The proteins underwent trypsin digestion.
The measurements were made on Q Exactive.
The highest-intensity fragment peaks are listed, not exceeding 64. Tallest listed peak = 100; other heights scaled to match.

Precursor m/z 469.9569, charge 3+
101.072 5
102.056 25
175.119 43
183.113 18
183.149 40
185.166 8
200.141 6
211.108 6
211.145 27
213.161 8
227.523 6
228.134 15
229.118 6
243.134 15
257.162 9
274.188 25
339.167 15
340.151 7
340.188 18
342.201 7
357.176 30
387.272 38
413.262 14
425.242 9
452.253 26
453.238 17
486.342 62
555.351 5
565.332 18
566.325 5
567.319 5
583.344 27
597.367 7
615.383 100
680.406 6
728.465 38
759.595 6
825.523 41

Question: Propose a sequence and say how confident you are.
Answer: QVEIIPLEVIVR
ID confidence: confident

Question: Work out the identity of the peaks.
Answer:
615.383: y5
486.342: y4
175.119: y1
825.523: y7
183.149: internal IP-CO
387.272: y3
728.465: y6
357.176: b3
211.145: internal IP
583.344: b5
452.253: b4-H2O
102.056: immonium E
274.188: y2
340.188: internal PLE
565.332: b5-H2O
453.238: b4-NH3
339.167: b3-H2O
228.134: b2
243.134: internal EI
413.262: y7++
257.162: y2-NH3
213.161: internal VI
185.166: internal VI-CO
340.151: b3-NH3
342.201: internal VEI
597.367: y5-H2O
680.406: b6
229.118: internal VE
211.108: b2-NH3
200.141: a2
566.325: b5-NH3
555.351: a5
101.072: a1

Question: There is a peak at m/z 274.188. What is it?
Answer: The signal at m/z 274.188 is annotated y2: the last 2 residues (VR), charge 1+.

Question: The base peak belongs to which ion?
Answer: m/z 615.383 corresponds to y5, i.e. the last 5 residues (EVIVR), charge 1+.

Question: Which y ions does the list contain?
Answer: y1, y2, y3, y4, y5, y6 and y7.

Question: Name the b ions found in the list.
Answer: b2, b3, b5 and b6.